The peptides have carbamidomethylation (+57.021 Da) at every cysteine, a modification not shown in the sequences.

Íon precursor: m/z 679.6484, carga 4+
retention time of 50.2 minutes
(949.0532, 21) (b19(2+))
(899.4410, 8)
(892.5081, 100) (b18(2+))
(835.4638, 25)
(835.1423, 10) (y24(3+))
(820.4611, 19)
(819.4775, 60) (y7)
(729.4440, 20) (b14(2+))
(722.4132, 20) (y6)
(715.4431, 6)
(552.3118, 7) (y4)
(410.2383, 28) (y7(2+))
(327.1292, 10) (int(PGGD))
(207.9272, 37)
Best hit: LVLATGSRPRPLPVPGGDLPGLYTLR [0.60]; anything else [0.40]

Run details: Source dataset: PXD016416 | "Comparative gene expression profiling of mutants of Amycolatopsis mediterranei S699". Sampled organism(s): Amycolatopsis mediterranei S699. Sample details: material: cells. Digestion of the proteins employed trypsin. The mass spectrometer used for acquisition was Q Exactive.